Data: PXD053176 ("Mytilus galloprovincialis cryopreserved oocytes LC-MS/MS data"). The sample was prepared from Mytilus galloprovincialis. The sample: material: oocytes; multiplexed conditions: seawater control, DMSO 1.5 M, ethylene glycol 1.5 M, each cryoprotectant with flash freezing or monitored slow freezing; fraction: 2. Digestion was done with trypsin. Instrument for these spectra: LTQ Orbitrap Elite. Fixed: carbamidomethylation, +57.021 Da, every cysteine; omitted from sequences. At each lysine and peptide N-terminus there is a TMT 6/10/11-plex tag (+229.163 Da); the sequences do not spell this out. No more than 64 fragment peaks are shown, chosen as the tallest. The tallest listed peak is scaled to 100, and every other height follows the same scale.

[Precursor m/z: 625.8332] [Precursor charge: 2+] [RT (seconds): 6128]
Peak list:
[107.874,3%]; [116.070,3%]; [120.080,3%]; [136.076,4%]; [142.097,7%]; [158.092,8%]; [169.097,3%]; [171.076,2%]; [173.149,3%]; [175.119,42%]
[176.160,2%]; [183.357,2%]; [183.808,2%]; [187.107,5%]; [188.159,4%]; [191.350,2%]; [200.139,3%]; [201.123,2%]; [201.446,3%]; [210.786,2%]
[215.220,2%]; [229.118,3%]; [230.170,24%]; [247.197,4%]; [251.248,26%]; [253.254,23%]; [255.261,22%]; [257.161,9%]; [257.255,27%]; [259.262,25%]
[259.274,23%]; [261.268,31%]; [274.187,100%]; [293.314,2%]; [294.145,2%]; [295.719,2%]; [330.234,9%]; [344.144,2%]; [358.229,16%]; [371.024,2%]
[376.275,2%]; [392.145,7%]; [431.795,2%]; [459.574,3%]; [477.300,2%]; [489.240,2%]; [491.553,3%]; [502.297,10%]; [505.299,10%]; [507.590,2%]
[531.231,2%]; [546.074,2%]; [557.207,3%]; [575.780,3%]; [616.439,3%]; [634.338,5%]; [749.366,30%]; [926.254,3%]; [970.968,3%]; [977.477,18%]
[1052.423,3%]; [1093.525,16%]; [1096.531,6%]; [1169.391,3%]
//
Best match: QFEDLDVR (98%)
Mods: only the fixed ones
Formula: C52[13C]4H88N13[15N]O18
Theoretical neutral mass: 1249.6506 Da
Precursor mass error: +1.0 ppm
Backbone bonds with an ion: 6 of 7
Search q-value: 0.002
Organism: Mytilus galloprovincialis
Order taken from the database: L5-D6
Ions assigned: 120.080 (imm F) | 158.092 (y1-NH3) | 175.119 (y1) | 201.123 (internal DL-CO) | 229.118 (internal DL) | 230.170 (intact tag) | 257.161 (y2-NH3) | 274.187 (y2) | 330.234 (a1) | 344.144 (internal DLD) | 358.229 (b1) | 392.145 (internal FED) | 477.300 (a2) | 502.297 (y4) | 505.299 (b2) | 634.338 (b3) | 749.366 (b4) | 977.477 (b6)